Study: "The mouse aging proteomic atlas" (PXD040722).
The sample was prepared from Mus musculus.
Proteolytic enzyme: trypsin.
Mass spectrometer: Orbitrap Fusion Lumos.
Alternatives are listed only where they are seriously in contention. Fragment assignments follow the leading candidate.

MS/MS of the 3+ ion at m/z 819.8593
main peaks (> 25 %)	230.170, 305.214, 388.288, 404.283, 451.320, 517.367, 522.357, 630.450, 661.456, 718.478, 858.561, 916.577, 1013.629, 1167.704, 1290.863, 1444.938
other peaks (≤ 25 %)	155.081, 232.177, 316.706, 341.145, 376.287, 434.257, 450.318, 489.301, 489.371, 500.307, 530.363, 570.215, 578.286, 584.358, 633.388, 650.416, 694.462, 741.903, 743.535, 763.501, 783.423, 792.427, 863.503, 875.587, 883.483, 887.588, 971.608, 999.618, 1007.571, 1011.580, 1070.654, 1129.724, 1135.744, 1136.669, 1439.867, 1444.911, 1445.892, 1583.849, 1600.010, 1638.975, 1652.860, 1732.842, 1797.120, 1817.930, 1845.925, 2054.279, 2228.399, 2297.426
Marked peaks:
PG internal 155.081
intact tag 305.214
a1 376.287
b1 404.283
y1 451.320
a2 489.371
b2 517.367
K[TMTpro]P internal 530.363
y9++ 584.358
b3 630.450
y3 661.456
b7++ 694.462
y4 718.478
b4 743.535
b5 858.561
y6 916.577
y7 1013.629
y8 1070.654
y9 1167.704
b6 1290.863
b8 1444.938
y10 1600.010
b12 1797.120
y14 2054.279
Hits: {"[TMTpro]-VIILDK[TMTpro]PGPPTGPIK[TMTpro]": "99%"}
Modified residues: a TMTpro tag on the N-terminus, a TMTpro tag on K6 and a TMTpro tag on K15
Molecular formula: C97[13C]21H200N20[15N]6O28
Share of listed intensity explained: 63%
Backbone bonds with an ion: 12 of 14
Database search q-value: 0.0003
Species: Mus musculus
Residues whose order the peaks leave open: P10-T11, P13-I14